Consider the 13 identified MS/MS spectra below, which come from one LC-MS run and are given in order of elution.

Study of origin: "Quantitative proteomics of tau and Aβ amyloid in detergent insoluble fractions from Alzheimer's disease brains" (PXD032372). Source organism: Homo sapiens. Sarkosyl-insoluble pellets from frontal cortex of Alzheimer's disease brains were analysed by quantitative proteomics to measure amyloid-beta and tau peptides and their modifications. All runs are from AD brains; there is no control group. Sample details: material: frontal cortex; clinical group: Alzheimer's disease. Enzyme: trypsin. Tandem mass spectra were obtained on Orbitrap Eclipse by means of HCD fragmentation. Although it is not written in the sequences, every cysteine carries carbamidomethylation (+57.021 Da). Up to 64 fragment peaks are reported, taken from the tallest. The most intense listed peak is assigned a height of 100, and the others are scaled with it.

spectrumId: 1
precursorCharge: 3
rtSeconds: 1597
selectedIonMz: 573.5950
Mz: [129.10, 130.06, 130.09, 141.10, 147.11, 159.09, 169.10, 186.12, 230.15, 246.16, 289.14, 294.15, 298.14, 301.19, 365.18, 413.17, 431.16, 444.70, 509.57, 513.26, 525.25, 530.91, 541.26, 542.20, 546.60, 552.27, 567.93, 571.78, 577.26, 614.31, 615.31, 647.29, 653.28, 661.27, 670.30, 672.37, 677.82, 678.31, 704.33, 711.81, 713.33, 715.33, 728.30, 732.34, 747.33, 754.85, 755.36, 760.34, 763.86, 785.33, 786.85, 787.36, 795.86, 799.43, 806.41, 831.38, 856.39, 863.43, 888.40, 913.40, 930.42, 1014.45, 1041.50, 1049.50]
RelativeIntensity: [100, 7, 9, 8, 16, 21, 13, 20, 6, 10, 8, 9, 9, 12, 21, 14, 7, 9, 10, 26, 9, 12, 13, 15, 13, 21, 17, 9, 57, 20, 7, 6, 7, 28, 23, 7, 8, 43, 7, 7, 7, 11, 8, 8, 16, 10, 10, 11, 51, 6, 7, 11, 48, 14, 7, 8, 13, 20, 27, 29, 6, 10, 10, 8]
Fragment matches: {"246.16": "y2 +AR", "888.40": "y8", "444.70": "y8^2", "661.27": "b5", "760.34": "b6 +V", "831.38": "b7 +A", "732.34": "a6"}
Best match: RCETNVAPNCGVDAR, 90%
Probable second peptide in the scan: KPAEDEWGKTPDAM(+15.99)K/3 at m/z 573.60, with y1 147.11, y2 294.15, y3 365.18, b5 541.26, y5 577.26, b6 670.30, y6 678.31, b7 856.39, y8 863.43, b8 913.40, y9 1049.50

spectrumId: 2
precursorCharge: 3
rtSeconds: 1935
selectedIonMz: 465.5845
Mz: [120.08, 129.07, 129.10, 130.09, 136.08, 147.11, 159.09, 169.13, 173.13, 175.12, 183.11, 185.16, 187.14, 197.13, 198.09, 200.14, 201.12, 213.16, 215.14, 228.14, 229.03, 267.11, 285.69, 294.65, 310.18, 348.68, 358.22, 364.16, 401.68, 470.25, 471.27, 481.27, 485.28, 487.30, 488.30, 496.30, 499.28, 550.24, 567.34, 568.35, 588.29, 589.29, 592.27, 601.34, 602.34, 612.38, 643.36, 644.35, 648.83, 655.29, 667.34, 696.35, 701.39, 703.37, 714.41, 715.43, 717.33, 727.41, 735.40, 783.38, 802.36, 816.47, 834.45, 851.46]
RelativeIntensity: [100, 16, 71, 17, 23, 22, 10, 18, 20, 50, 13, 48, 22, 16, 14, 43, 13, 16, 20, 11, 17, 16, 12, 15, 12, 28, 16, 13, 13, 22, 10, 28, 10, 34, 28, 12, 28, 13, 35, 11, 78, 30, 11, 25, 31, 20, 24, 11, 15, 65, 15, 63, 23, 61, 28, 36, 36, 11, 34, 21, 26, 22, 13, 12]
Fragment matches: {"147.11": "y1 +K", "470.25": "y3 +HW", "696.35": "y5 +PE", "348.68": "y5^2", "783.38": "y6 +S", "499.28": "b5", "612.38": "b6 +L", "129.10": "y1-18", "130.09": "y1-17", "481.27": "b5-18", "159.09": "Imm-W"}
Best match: KTAPTLSPEHWK, 90%

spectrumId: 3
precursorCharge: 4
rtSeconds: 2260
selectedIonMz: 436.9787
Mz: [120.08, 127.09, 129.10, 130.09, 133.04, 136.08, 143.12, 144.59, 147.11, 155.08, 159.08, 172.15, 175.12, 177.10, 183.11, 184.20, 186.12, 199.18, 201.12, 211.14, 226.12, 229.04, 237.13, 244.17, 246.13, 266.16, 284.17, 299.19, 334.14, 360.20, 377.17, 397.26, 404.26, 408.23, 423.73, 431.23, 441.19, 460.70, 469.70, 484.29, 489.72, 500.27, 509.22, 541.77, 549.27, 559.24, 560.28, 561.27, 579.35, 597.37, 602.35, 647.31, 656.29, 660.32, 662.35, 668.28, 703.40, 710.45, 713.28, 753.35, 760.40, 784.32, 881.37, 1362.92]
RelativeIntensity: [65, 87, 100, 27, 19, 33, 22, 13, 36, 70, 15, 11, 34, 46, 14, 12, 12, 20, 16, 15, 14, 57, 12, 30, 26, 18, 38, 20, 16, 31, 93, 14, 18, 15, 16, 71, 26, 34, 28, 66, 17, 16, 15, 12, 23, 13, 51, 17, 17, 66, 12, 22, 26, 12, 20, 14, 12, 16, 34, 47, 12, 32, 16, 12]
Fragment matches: {"147.11": "y1 +K", "284.17": "y2 +H", "397.26": "y3 +L", "484.29": "y4 +S", "597.37": "y5 +L", "299.19": "y5^2", "710.45": "y6 +L", "404.26": "y7^2 +P", "760.40": "y15^2", "155.08": "b2 +GP", "226.12": "b3 +A", "469.70": "b11^2", "129.10": "y1-18", "130.09": "y1-17", "266.16": "y2-18", "460.70": "b11-18^2", "509.22": "b12-18^2", "127.09": "a2"}
Best match: GPASGSTHGGEPLLSLHK, 99%

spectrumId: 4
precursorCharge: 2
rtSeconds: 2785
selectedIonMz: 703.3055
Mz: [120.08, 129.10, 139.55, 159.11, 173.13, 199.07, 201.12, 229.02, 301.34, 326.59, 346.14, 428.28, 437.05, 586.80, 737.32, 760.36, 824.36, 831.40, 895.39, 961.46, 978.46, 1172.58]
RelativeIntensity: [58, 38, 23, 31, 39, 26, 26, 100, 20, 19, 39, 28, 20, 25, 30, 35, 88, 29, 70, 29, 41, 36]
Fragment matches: {"737.32": "y7", "824.36": "y8 +S", "895.39": "y9 +A", "760.36": "y8-64", "831.40": "y9-64", "978.46": "y10-64", "346.14": "b3-18", "120.08": "Imm-F"}
Best match: FSEFASETGM(+15.99)AGR, 90%

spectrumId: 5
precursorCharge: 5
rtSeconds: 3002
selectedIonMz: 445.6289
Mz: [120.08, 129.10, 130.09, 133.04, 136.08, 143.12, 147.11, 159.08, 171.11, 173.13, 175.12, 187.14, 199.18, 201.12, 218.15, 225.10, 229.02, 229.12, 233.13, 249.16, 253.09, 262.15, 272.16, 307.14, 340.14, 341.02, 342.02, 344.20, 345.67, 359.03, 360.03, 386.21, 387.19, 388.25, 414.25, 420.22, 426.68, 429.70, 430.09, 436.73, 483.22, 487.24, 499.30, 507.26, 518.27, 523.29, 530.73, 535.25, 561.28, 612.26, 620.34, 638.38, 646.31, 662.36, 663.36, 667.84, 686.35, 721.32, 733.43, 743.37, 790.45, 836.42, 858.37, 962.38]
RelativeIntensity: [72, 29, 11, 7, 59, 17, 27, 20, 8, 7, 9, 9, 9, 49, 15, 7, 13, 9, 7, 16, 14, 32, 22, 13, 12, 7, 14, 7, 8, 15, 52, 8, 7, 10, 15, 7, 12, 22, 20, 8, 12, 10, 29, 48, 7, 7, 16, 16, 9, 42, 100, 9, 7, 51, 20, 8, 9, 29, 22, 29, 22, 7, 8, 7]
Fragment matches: {"147.11": "y1 +K", "218.15": "y2 +A", "388.25": "y4 +GL", "836.42": "y8", "487.24": "y9^2 +H", "667.84": "y12^2 +YVV", "159.08": "b2 +TG", "272.16": "b3 +I", "345.67": "b7^2", "129.10": "y1-18", "130.09": "y1-17", "201.12": "y2-17", "387.19": "b8-18^2", "743.37": "b14-18^2", "120.08": "Imm-F", "136.08": "Imm-Y"}
Best match: TGISHGHTVYVVHDGFEGLAK, 90%
Probable second peptide in the scan: TGIISLCK/2 at m/z 446.25, with y2 307.14, y3 420.22, y4 507.26, y5 620.34, y6 733.43, y7 790.45

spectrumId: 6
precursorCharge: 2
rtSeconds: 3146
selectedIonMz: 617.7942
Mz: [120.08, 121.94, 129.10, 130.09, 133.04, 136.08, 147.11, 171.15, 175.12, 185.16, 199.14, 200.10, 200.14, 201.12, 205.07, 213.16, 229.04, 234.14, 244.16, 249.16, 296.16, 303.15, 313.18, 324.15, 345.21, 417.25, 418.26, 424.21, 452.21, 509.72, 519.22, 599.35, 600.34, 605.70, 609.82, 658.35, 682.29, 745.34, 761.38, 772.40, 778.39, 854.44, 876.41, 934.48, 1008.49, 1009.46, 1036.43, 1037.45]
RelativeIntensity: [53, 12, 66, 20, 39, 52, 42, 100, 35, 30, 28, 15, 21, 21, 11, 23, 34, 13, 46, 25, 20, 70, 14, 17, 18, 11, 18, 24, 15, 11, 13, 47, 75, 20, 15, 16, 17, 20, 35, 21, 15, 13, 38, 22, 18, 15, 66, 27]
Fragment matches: {"147.11": "y1 +K", "244.16": "y2 +P", "345.21": "y3 +T", "761.38": "y7", "876.41": "y8 +D", "1036.43": "y9 +C", "199.14": "b2 +VV", "129.10": "y1-18", "130.09": "y1-17", "509.72": "y9-18^2", "171.15": "a2", "133.04": "Imm-C(cam)"}
Best match: VVCDGMDLTPK, 99%

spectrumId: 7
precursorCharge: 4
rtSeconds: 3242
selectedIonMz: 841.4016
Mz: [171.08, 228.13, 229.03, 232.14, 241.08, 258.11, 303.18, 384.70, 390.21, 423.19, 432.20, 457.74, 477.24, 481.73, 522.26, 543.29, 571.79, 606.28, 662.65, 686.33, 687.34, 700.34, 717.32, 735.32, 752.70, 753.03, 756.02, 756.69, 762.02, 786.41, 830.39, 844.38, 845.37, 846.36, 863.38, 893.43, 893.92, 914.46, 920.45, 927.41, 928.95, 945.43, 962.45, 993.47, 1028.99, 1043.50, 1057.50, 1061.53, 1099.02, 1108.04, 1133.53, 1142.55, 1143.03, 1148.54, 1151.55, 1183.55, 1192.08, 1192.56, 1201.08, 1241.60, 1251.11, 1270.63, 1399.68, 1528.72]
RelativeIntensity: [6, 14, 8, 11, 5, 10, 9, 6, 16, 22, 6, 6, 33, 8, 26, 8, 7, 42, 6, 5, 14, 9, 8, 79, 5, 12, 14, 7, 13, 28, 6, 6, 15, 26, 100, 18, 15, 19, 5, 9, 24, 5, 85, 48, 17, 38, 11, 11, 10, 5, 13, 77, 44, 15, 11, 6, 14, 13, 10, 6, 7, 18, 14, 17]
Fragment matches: {"232.14": "y2 +GR", "303.18": "y3 +A", "390.21": "y4 +S", "477.24": "y5 +S", "606.28": "y6 +E", "735.32": "y7 +E", "863.38": "y8 +Q", "432.20": "y8^2", "962.45": "y9 +V", "481.73": "y9^2", "1061.53": "y10 +V", "1148.54": "y11 +S", "543.29": "b5", "687.34": "b7 +GS", "786.41": "b8 +V", "914.46": "b9 +Q", "457.74": "b9^2", "1043.50": "b10 +E", "522.26": "b10^2", "571.79": "b11^2 +V", "1270.63": "b12 +Q", "1399.68": "b13 +E", "700.34": "b13^2", "1528.72": "b14 +E", "893.43": "b16^2 +KE", "928.95": "b17^2 +A", "993.47": "b18^2 +E", "662.65": "b18^3", "1028.99": "b19^2 +A", "686.33": "b19^3", "1057.50": "b20^2 +G", "1108.04": "b21^2 +T", "1151.55": "b22^2 +S", "1201.08": "b23^2 +V", "717.32": "y7-18", "845.37": "y8-18", "846.36": "y8-17", "423.19": "y8-18^2", "945.43": "y9-17", "384.70": "b8-18^2", "920.45": "b17-17^2", "1099.02": "b21-18^2", "1143.03": "b22-17^2", "1192.08": "b23-18^2", "1192.56": "b23-17^2", "1241.60": "b24-18^2", "228.13": "internal VQ", "258.11": "internal QE"}
Best match: RGTVEGSVQEVQEEKEAEAGTSVVQEESSAGR, 99%

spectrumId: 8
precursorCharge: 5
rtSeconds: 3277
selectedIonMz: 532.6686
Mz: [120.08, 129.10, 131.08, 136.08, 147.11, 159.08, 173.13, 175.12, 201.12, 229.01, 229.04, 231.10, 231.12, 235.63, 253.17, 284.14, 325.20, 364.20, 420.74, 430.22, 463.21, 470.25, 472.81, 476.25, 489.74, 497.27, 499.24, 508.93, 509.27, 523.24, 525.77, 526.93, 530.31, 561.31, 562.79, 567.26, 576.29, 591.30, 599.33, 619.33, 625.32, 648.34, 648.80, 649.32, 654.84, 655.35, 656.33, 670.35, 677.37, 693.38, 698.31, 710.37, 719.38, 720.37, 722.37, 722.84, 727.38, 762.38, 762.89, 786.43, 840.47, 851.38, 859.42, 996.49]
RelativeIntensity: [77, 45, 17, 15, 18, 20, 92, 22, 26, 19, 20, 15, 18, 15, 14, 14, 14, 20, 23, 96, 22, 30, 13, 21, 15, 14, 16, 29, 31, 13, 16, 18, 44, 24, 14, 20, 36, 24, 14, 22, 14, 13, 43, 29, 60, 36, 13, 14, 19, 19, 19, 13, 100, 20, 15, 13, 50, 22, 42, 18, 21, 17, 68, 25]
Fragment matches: {"175.12": "y1 +R", "470.25": "y4 +HSA", "235.63": "y4^2", "670.35": "y6 +SI", "727.38": "y7 +G", "364.20": "y7^2", "840.47": "y8 +I", "420.74": "y8^2", "530.31": "b4", "677.37": "b5 +F", "476.25": "y9-18^2", "591.30": "y11-17^2", "253.17": "b2-17", "722.84": "b13-17^2", "120.08": "Imm-F", "136.08": "Imm-Y"}
Best match: LRPYFEGLSHSSSQTEIGSIHSAR, 90%

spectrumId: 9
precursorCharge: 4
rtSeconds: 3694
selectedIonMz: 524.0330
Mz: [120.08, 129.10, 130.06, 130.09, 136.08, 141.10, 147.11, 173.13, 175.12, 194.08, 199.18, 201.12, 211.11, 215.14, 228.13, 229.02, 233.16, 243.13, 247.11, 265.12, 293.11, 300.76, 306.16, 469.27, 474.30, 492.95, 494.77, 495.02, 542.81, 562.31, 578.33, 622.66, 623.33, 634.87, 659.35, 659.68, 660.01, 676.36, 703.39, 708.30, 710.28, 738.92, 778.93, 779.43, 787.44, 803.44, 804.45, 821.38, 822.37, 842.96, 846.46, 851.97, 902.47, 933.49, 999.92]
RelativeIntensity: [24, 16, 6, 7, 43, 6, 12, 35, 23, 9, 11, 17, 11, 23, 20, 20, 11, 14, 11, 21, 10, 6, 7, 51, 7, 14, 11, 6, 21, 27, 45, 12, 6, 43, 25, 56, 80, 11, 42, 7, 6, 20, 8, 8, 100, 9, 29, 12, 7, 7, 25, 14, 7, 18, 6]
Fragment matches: {"175.12": "y1 +R", "474.30": "y4 +SVL", "542.81": "y9^2", "578.33": "y10^2 +A", "634.87": "y11^2 +L", "703.39": "y12^2 +H", "469.27": "y12^3", "738.92": "y13^2 +A", "492.95": "y13^3", "787.44": "y14^2 +P", "851.97": "y15^2 +E", "933.49": "y16^2 +Y", "622.66": "y16^3", "228.13": "b2 +VQ", "778.93": "y14-17^2", "842.96": "y15-18^2", "211.11": "b2-17", "265.12": "internal YE-28", "293.11": "internal YE", "306.16": "internal PAH", "136.08": "Imm-Y", "779.43": "y14-17^2 isotope"}
Best match: VQYEPAHLAPLREDSVLR, 99%

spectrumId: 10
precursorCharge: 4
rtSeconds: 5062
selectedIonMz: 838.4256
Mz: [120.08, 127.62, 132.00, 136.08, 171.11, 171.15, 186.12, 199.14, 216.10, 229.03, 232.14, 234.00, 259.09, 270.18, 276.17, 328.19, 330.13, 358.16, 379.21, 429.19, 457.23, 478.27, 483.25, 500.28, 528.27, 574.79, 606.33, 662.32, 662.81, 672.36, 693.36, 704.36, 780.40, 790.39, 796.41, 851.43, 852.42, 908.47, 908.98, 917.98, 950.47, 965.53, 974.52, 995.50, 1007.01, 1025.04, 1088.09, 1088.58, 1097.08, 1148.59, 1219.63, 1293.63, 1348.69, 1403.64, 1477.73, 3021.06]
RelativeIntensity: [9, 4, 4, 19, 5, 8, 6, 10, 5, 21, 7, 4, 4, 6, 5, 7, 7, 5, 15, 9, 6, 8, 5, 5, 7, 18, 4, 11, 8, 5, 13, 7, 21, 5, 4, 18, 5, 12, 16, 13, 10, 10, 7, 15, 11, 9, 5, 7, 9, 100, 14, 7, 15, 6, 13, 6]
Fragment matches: {"232.14": "y2 +GR", "379.21": "y3 +F", "478.27": "y4 +V", "606.33": "y5 +Q", "693.36": "y6 +S", "780.40": "y7 +S", "908.47": "y8 +Q", "995.50": "y9 +S", "1403.64": "y13", "851.43": "y24^3", "796.41": "b14^2", "917.98": "b17^2 +VGS", "974.52": "b18^2 +I", "1025.04": "b19^2 +T", "1097.08": "b21^2 +SG", "908.98": "b17-18^2", "965.53": "b18-18^2", "1088.58": "b21-17^2", "1477.73": "b28-18^2", "429.19": "internal LEGE", "120.08": "Imm-F", "136.08": "Imm-Y"}
Best match: KLLEGEETRLSFTSVGSITSGYSQSSQVFGR, 90%

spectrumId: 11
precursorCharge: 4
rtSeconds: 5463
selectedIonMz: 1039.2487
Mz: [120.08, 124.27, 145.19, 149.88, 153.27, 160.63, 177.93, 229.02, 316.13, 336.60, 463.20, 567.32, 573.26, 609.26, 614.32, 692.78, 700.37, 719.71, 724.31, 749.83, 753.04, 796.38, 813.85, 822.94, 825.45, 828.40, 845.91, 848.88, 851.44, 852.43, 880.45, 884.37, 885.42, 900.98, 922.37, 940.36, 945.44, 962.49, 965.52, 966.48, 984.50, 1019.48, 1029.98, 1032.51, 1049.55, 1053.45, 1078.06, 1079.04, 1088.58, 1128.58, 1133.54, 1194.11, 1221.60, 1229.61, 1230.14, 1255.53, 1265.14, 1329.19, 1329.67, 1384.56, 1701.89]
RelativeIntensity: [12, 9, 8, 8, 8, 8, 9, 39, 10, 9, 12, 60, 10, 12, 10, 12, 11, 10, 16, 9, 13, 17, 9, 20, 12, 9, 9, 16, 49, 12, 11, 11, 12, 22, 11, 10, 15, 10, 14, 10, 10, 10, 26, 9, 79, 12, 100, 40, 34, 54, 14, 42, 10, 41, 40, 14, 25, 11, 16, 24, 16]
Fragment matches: {"567.32": "y5", "1088.58": "y10", "822.94": "y15^2", "1701.89": "y16 +G", "851.44": "y16^2", "900.98": "y17^2 +V", "965.52": "y18^2 +E", "1049.55": "y20^2 +PA", "1078.06": "y21^2 +G", "1128.58": "y22^2 +T", "1194.11": "y23^2 +M", "1229.61": "y24^2 +A", "1265.14": "y25^2 +A", "1329.19": "y26^2 +Q", "724.31": "b6", "940.36": "b8 +SE", "1053.45": "b9 +L", "1255.53": "b11 +SD", "1384.56": "b12 +E", "316.13": "b3-18", "463.20": "b4-18", "922.37": "b8-18", "120.08": "Imm-F"}
Best match: MTTFQDSELSDELQAAMTGPAEVGPTTEKPSSHLPPTPR, 90%

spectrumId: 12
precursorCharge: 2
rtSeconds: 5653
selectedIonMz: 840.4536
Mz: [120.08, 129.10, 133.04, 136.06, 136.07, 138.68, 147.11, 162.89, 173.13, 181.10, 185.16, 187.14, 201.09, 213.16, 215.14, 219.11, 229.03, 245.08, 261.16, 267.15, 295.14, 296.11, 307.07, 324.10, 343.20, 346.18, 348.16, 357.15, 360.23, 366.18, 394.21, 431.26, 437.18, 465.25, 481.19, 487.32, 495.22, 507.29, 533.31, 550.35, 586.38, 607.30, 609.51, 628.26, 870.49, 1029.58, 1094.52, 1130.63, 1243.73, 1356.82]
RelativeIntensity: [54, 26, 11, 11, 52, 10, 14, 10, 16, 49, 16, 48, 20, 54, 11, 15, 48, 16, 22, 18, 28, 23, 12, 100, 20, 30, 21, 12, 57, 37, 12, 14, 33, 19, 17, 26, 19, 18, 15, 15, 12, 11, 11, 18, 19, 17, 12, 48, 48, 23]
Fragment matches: {"147.11": "y1 +K", "261.16": "y2 +N", "487.32": "y4 +LL", "586.38": "y5 +V", "1029.58": "y9", "1130.63": "y10 +T", "1243.73": "y11 +L", "1356.82": "y12 +I", "324.10": "b2 +YC", "437.18": "b3 +I", "1094.52": "b9", "129.10": "y1-18", "296.11": "a2", "133.04": "Imm-C(cam)", "136.07": "Imm-Y"}
Best match: YCILTDSQLVLLNK, 99%

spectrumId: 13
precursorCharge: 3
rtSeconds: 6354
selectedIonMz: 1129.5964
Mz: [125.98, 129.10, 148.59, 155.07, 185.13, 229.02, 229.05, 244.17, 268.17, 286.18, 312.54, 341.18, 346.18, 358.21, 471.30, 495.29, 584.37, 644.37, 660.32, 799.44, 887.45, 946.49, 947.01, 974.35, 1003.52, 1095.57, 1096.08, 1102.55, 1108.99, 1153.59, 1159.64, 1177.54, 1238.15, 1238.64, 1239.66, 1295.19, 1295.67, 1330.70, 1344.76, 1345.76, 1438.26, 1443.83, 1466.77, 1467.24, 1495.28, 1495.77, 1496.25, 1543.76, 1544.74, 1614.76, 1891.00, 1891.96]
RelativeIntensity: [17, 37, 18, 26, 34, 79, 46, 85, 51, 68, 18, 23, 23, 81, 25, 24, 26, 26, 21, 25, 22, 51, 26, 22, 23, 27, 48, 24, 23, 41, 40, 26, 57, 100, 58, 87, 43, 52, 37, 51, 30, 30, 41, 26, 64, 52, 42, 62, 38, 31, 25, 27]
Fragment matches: {"244.17": "y2 +PK", "358.21": "y3 +N", "471.30": "y4 +I", "584.37": "y5 +L", "1159.64": "y10", "644.37": "y11^2 +K", "1344.76": "y12 +G", "1443.83": "y13 +V", "1891.00": "y17", "1095.57": "y20^2 +GEI", "1238.15": "y23^2 +GLD", "185.13": "b2 +LA", "286.18": "b3 +T", "799.44": "b9", "129.10": "y1-18", "341.18": "y3-17", "268.17": "b3-18", "495.29": "b6-18", "1096.08": "y20^2 isotope", "1238.64": "y23^2 isotope", "1345.76": "y12 isotope"}
Best match: LATLGGSQALGLDGEIGNFEVGKEFDAILINPK, 90%